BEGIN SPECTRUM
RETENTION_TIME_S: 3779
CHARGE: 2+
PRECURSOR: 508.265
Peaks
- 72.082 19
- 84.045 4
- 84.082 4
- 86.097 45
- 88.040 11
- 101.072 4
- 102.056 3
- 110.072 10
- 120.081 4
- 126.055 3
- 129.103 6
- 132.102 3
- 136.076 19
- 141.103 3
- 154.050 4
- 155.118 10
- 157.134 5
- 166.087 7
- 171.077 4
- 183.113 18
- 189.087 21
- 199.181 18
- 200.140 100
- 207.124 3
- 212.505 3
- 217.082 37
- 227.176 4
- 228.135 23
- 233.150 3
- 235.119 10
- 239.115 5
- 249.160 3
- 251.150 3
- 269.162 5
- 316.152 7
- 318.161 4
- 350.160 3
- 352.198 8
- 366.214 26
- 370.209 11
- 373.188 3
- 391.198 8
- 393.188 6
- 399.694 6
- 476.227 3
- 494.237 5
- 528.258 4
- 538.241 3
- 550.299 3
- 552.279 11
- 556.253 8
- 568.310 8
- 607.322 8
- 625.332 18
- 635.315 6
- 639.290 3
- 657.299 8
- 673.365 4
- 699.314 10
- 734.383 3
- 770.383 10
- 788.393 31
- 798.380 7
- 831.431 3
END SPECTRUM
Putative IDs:
1. NLYGPTHTL (secure, 99%)
Modifications: none
Calculated mass: 1014.5134 Da
Bond coverage: 6 of 8
From protein: Inactive dipeptidyl peptidase 10 (DPP10, Q8N608)
Location: 298-306
Taxon: Homo sapiens
Order not shown by the fragments: N1-L2, P5-T6
Labelled peaks: a2 = 200.140 | imm(L/I) = 86.097 | y7 = 788.393 | b2 = 228.135 | imm(Y) = 136.076 | y6 = 625.332 | y3 = 370.209 | y7-H2O = 770.383 | imm(H) = 110.072 | y5 = 568.310 | y6-H2O = 607.322 | y3-H2O = 352.198 | b3 = 391.198 | GPTH internal = 393.188 | TH internal = 239.115 | y1 = 132.102 | y5-H2O = 550.299 | b3-H2O = 373.188 | y2 = 233.150
Probable co-eluting peptide: SEVM[+15.9949]GEPHL (2+, m/z 507.73): b2 = 217.082 | y2 = 269.162 | b3 = 316.152 | y3 = 366.214 | y5 = 552.279 | y6 = 699.314 | y7 = 798.380

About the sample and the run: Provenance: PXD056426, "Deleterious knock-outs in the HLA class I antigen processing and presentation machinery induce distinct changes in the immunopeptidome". Species of origin: Homo sapiens. The peptides were analyzed without enzymatic digestion. For these measurements the instrument was Q Exactive HF and fragmentation was done by HCD.